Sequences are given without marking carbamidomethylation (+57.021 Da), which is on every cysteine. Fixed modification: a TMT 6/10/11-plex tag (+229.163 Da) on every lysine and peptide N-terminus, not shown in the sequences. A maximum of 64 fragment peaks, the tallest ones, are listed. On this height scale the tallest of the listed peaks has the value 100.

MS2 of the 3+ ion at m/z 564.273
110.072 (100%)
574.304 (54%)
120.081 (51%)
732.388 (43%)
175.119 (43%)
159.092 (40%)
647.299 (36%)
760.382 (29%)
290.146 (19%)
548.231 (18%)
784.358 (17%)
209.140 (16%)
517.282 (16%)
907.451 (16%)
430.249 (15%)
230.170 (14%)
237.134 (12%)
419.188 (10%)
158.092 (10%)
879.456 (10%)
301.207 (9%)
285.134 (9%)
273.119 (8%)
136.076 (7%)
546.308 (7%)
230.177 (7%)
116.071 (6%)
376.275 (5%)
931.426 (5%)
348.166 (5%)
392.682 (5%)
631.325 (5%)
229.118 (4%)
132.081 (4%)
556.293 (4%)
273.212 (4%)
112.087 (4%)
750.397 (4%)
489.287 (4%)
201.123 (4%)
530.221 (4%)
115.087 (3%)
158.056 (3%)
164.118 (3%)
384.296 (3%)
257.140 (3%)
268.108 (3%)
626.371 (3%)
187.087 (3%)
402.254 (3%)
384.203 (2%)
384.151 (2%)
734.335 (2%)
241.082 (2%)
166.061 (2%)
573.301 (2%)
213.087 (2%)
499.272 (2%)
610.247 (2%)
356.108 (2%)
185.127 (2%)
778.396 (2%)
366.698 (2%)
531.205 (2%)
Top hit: AESGWFHVEEDR
Certainty: 0.99
Elemental formula: C72[13C]4H108N19[15N]O24 | Calculated mass: 1689.7950 Da | Matched intensity: 88% | Bonds covered: 11 of 11 | From protein: 17S U2 SnRNP complex component HTATSF1 (HTATSF1, O43719) | Protein positions: 120-131 | Protein's organism: Homo sapiens | Measured neutral mass: 1689.797 Da
Fragment ions: y1+ = 175.119, y2+ = 290.146, y3+ = 419.188, y4+ = 548.231, y5+ = 647.299, y6+ = 784.358, y6++ = 392.682, y7+ = 931.426, b1+ = 301.207, b2+ = 430.249, b3+ = 517.282, b4+ = 574.304, b5+ = 760.382, b6+ = 907.451, y1-NH3+ = 158.092, y2-NH3+ = 273.119, y4-H2O+ = 530.221, y4-NH3+ = 531.205, b3-H2O+ = 499.272, b4-H2O+ = 556.293, a1+ = 273.212, a2+ = 402.254, a3+ = 489.287, a4+ = 546.308, a5+ = 732.388, a6+ = 879.456, int VE-CO = 201.123, int HV-CO = 209.140, int VE = 229.118, int HV = 237.134, int FH-CO = 257.140, int FH = 285.134, int FHV = 384.203, Imm-H = 110.072, Imm-R-NH3 = 112.087, Imm-F = 120.081, Imm-W = 159.092, tag ion = 230.170

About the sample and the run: The sample material stems from Homo sapiens. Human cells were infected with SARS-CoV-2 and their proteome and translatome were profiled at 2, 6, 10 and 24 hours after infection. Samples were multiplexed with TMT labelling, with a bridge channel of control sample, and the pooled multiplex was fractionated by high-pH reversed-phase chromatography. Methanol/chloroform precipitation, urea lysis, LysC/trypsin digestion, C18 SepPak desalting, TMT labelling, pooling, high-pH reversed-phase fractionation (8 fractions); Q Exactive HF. Sample details: run type: fraction series; material: cells; fraction: 2. Protease: trypsin. Which instrument and fragmentation? Q Exactive HF and HCD.